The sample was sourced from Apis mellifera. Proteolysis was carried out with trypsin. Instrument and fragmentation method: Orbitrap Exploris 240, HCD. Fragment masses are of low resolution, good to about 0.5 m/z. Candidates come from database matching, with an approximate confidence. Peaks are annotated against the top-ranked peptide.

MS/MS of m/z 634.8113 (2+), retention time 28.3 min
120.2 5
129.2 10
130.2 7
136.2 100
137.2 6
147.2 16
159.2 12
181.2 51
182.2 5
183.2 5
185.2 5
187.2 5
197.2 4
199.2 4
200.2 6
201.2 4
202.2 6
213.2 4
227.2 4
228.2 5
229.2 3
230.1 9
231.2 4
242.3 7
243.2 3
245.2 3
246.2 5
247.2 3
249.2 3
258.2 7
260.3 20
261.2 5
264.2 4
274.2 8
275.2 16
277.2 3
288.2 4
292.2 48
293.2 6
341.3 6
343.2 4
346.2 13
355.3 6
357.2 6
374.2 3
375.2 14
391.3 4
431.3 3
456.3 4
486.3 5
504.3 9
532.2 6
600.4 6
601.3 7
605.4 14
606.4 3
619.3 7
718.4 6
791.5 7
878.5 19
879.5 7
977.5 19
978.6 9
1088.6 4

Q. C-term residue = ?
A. Lysine, written K.

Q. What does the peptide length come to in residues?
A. Residue count: 10.

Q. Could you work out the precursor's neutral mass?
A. The expression (m/z − 1.00728) × 2 evaluates to 1267.608 Da.

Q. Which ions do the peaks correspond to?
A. 147.2 -> y1 +K, 260.3 -> y2 +I, 375.2 -> y3 +D, 504.3 -> y4 +E, 605.4 -> y5 +T, 791.5 -> y6 +W, 878.5 -> y7 +S, 977.5 -> y8 +V, 292.2 -> b2 +YQ, 391.3 -> b3 +V, 129.2 -> y1-H2O, 242.3 -> y2-H2O, 357.2 -> y3-H2O, 486.3 -> y4-H2O, 1088.6 -> y9-NH3, 274.2 -> b2-H2O, 275.2 -> b2-NH3, 374.2 -> b3-NH3, 264.2 -> a2, 159.2 -> imm(W), 606.4 -> y5 isotope, 879.5 -> y7 isotope, 978.6 -> y8 isotope

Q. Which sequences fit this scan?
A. YQVSWTEDIK, 0.99

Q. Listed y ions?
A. y1, y2, y3, y4, y5, y6, y7 and y8.

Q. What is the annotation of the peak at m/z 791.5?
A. Peak at m/z 791.5, assigned y6: the last 6 residues (WTEDIK), charge 1+.

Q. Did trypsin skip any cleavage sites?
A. None.